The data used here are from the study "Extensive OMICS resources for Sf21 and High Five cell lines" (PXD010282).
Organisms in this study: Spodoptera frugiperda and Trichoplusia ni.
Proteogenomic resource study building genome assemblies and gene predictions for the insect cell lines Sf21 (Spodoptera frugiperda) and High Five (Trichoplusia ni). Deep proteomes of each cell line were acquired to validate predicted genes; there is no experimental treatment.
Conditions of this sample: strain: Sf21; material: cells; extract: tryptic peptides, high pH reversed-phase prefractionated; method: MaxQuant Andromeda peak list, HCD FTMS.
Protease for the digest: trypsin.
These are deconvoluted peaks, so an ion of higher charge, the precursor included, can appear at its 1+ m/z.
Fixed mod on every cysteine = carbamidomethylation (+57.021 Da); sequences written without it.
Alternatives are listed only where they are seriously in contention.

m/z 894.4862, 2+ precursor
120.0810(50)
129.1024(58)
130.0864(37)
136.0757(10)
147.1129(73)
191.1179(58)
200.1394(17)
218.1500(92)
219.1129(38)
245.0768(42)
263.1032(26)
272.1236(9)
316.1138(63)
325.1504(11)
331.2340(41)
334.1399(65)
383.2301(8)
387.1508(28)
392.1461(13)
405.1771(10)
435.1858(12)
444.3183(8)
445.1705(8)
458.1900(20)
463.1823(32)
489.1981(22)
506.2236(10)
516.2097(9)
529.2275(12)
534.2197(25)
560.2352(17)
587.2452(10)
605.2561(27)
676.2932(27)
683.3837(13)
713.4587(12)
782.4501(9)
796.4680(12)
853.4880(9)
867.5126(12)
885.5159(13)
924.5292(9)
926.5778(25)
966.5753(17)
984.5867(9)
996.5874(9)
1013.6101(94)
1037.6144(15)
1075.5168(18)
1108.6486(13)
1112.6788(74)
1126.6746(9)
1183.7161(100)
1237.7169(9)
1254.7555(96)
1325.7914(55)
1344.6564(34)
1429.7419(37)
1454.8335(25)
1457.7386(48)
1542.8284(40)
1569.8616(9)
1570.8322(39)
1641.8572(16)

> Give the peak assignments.
147.1129	y1 +K
218.1500	y2 +A
331.2340	y3 +I
444.3183	y4 +I
713.4587	y7 +PTA
926.5778	y9 +GR
1013.6101	y10 +S
1112.6788	y11 +V
1183.7161	y12 +A
1254.7555	y13 +A
1325.7914	y14 +A
1454.8335	y15 +E
1569.8616	y16 +D
219.1129	b2 +AF
334.1399	b3 +D
463.1823	b4 +E
534.2197	b5 +A
605.2561	b6 +A
676.2932	b7 +A
1075.5168	b11
1344.6564	b14 +PTA
1457.7386	b15 +I
1570.8322	b16 +I
1641.8572	b17 +A
129.1024	y1-H2O
130.0864	y1-NH3
200.1394	y2-H2O
996.5874	y10-NH3
1237.7169	y13-NH3
445.1705	b4-H2O
516.2097	b5-H2O
587.2452	b6-H2O
191.1179	a2
435.1858	a4
506.2236	a5
1429.7419	a15
1542.8284	a16
245.0768	DE internal
263.1032	FD internal
272.1236	EAA internal
316.1138	DEA internal
383.2301	PTAI internal
387.1508	DEAA internal
392.1461	FDE internal
120.0810	immonium F

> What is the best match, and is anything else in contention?
1. AFDEAAAVSGRPTAIIAK (high, 99%)